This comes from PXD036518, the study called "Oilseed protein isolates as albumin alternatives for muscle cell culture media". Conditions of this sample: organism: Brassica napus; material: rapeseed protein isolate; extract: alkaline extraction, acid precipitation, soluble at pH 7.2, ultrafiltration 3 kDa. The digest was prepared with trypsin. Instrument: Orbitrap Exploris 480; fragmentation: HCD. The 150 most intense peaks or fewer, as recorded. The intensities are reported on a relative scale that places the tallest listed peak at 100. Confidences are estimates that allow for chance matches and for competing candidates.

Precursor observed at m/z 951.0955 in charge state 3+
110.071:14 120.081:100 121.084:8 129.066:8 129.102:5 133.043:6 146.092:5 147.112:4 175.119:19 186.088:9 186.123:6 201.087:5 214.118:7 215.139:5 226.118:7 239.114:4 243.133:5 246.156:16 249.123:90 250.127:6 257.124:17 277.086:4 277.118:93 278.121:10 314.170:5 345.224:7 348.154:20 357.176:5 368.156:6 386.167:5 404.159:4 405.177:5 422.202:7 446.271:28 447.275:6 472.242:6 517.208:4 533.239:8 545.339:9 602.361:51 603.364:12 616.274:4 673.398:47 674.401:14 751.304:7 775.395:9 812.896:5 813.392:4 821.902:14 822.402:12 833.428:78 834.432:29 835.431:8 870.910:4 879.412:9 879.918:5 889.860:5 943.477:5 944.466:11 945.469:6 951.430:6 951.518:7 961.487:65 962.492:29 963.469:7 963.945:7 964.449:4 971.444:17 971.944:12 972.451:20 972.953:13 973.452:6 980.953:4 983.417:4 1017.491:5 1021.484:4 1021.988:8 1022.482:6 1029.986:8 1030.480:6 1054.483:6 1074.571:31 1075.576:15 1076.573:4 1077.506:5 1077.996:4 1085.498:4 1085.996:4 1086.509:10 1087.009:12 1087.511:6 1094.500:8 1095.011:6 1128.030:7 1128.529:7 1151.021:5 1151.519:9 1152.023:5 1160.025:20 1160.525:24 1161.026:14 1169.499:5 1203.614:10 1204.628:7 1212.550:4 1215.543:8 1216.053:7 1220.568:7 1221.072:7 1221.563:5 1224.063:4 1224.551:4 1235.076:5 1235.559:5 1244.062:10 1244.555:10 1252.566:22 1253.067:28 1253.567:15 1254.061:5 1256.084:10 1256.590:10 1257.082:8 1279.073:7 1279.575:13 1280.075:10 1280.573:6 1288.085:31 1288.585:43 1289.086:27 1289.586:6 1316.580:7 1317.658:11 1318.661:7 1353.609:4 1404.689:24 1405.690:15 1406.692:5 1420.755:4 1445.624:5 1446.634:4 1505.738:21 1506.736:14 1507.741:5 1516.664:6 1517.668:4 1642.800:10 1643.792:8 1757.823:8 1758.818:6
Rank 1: FEAGQM[Oxidation]EVWDHTSNELQC[Carbamidomethyl]AGVTVAR - very strong
Chemical formula: C120H183N35O42S2; Precursor error: -1.9 ppm; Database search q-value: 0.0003
Labelled peaks:
- y1, 175.119
- y2, 246.156
- y3, 345.224
- y4, 446.271
- y5, 545.339
- y6, 602.361
- y7, 673.398
- y8, 833.428
- y9, 961.487
- y10, 1074.571
- y11, 1203.614
- y12, 1317.658
- y13, 1404.689
- y14, 1505.738
- y15, 1642.800
- y15(2+), 821.902
- y16, 1757.823
- y16(2+), 879.412
- y17(2+), 972.451
- y18(2+), 1021.988
- y19(2+), 1086.509
- y20(2+), 1160.025
- y21(2+), 1224.063
- y22(2+), 1252.566
- y23(2+), 1288.085
- b2, 277.118
- b3, 348.154
- b4, 405.177
- b5, 533.239
- y9-18, 943.477
- y9-17, 944.466
- y9-18(2+), 472.242
- y15-18(2+), 812.896
- y17-17(2+), 963.945
- y19-18(2+), 1077.506
- y20-64(2+), 1128.030
- y20-18(2+), 1151.021
- y20-17(2+), 1151.519
- y21-17(2+), 1215.543
- y22-64(2+), 1220.568
- y22-17(2+), 1244.062
- y23-64(2+), 1256.084
- y23-18(2+), 1279.073
- y23-17(2+), 1279.575
- b6-64, 616.274
- a2, 249.123
- int. AG, 129.066
- int. GQ, 186.088
- int. EA, 201.087
- int. EL-28, 215.139
- int. HT, 239.114
- int. EL, 243.133
- int. AGQ, 257.124
- int. M[Oxidation]E, 277.086
- int. NEL, 357.176
- int. EAGQ, 386.167
- int. AGQM[Oxidation], 404.159
- imm(H), 110.071
- imm(F), 120.081
- imm(C(cam)), 133.043
- imm(F) M+1, 121.084
- a2 M+1, 250.127
- b2 M+1, 278.121
- y4 M+1, 447.275
- y6 M+1, 603.364
- y7 M+1, 674.401
- y15-18(2+) M+1, 813.392
- y15(2+) M+1, 822.402
- y8 M+1, 834.432
- y8 M+2, 835.431
- y16(2+) M+1, 879.918
- y9-17 M+1, 945.469
- y9 M+1, 962.492
- y17-17(2+) M+1, 964.449
- y17(2+) M+1, 972.953
- y17(2+) M+2, 973.452
- y18(2+) M+1, 1022.482
- y10 M+1, 1075.576
- y10 M+2, 1076.573
- y19(2+) M+1, 1087.009
- y19(2+) M+2, 1087.511
- y20-64(2+) M+1, 1128.529
- y20-17(2+) M+1, 1152.023
- y20(2+) M+1, 1160.525
- y20(2+) M+2, 1161.026
- y11 M+1, 1204.628
- y21-17(2+) M+1, 1216.053
- y22-64(2+) M+1, 1221.072
- y22-64(2+) M+2, 1221.563
- y22-17(2+) M+1, 1244.555
- y22(2+) M+1, 1253.067
- y22(2+) M+2, 1253.567
- y22(2+) M+3, 1254.061
- y23-64(2+) M+1, 1256.590
- y23-64(2+) M+2, 1257.082
- y23-17(2+) M+1, 1280.075
- y23-17(2+) M+2, 1280.573
- y23(2+) M+1, 1288.585
- y23(2+) M+2, 1289.086
- y23(2+) M+3, 1289.586
- y12 M+1, 1318.661
- y13 M+1, 1405.690
- y13 M+2, 1406.692
- y14 M+1, 1506.736
- y14 M+2, 1507.741
- y15 M+1, 1643.792
- y16 M+1, 1758.818